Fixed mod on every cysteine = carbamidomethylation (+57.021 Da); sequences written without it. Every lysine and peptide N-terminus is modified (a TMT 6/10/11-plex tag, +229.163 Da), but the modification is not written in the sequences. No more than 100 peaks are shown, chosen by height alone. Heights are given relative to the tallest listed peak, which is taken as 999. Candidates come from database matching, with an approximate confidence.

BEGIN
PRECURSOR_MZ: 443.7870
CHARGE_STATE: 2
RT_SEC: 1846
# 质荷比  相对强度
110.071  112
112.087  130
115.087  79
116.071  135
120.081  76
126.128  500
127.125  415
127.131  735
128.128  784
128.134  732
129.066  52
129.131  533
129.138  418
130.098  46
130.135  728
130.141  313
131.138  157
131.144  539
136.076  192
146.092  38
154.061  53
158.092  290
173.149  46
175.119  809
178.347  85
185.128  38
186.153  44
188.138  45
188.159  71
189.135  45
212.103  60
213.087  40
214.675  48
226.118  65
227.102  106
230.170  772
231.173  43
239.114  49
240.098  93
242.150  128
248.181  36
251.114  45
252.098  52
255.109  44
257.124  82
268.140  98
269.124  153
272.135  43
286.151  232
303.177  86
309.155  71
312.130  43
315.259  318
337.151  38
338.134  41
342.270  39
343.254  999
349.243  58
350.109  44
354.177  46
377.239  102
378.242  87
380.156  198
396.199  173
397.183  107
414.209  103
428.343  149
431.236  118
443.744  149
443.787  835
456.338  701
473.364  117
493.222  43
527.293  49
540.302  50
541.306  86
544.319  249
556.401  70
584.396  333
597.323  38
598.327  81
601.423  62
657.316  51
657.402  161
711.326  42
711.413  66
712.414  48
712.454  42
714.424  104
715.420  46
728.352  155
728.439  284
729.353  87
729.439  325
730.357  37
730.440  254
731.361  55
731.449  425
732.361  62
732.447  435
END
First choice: ILGAGAR
Reliability: 60%
Other candidates: LLGAGAR [5%]
These differ only by I and L, which have the same mass.
Assigned peaks for the first candidate: 112.09 -> imm(R-NH3); 126.13 -> tag reporter; 127.13 -> tag reporter; 127.13 -> tag reporter; 128.13 -> tag reporter; 128.13 -> tag reporter; 129.13 -> tag reporter; 129.14 -> tag reporter; 130.14 -> tag reporter; 130.14 -> tag reporter; 131.14 -> tag reporter; 131.14 -> tag reporter; 158.09 -> y1-NH3; 175.12 -> y1; 230.17 -> whole tag; 231.17 -> whole tag isotope; 242.15 -> internal LGA; 257.12 -> internal GAGA; 286.15 -> y3-NH3; 303.18 -> y3; 315.26 -> a1; 343.25 -> b1; 414.21 -> y5-NH3; 428.34 -> a2; 431.24 -> y5; 443.79 -> p^2+; 456.34 -> b2; 527.29 -> y6-NH3; 544.32 -> y6; 556.40 -> a4; 584.40 -> b4; 712.45 -> b6

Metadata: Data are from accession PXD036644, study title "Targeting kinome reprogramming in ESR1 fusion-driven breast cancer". Species listed for the study: Homo sapiens and Mus musculus. Sample conditions: material: patient-derived xenograft tumor; clinical group: ER-positive breast cancer; fraction: 05. Enzyme used for proteolysis: trypsin. Note that the data were acquired on LTQ Orbitrap with HCD fragmentation.